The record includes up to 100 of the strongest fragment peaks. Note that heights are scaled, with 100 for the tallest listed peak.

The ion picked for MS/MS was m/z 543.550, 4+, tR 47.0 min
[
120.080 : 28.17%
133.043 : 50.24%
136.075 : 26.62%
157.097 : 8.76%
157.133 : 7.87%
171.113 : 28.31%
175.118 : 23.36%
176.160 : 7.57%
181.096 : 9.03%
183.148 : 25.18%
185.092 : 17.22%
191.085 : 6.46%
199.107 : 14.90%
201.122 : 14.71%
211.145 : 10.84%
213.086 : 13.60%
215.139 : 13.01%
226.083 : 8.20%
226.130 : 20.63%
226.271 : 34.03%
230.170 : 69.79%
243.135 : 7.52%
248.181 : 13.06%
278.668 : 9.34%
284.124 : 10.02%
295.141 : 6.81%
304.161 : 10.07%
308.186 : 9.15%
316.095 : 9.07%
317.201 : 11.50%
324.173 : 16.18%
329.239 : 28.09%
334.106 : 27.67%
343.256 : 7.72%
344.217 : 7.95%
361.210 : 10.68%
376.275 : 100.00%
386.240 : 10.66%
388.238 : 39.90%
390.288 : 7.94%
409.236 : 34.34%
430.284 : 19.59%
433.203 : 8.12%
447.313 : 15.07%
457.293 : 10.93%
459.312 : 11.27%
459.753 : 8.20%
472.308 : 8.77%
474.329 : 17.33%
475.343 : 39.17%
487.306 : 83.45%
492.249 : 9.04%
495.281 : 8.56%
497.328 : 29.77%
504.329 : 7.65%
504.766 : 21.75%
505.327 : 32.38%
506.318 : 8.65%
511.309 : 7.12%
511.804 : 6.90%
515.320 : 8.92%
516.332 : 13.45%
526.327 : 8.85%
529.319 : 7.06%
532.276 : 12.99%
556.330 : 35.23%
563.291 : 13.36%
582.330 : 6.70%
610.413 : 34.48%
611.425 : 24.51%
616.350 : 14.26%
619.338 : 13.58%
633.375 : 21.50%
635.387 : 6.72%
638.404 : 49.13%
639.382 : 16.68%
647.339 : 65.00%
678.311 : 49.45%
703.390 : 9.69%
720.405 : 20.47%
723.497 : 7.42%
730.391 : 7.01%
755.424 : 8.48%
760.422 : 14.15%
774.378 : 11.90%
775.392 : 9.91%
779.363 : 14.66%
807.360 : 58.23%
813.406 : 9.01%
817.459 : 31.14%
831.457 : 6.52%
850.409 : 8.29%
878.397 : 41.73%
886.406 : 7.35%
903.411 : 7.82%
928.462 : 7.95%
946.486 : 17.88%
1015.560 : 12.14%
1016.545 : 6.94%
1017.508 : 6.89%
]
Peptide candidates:
* (tmt)-SAVC(cam)IADPLPTPSQEK(tmt): 0.99
Modifications: a TMT 6/10/11-plex tag on the N-terminus, carbamidomethylation on C4 and a TMT 6/10/11-plex tag on K16
Formula: C89[13C]8H161N21[15N]2O30S
Backbone bonds with an ion: 13 of 15
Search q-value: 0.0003
Peak labels: 133.043 imm C(cam); 230.170 intact tag; 284.124 internal ADP; 308.186 y(3)-H2O(2+); 317.201 b(1); 376.275 y(1); 388.238 b(2); 409.236 y(5)(2+); 459.312 a(3); 459.753 y(6)(2+); 487.306 b(3); 616.350 y(3)-NH3; 619.338 a(4); 633.375 y(3); 647.339 b(4); 720.405 y(4); 760.422 b(5); 817.459 y(5); 831.457 b(6); 946.486 b(7); 1015.560 y(7)

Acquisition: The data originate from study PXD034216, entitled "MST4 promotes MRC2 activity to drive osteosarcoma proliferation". Source organism: Homo sapiens. Recorded for this sample: strain: SaOS-2; material: osteosarcoma cells; tmt mix: MST4 overexpression and empty vector control, three replicates each. Peptides were produced with trypsin as the protease. Setup: Orbitrap Fusion, HCD.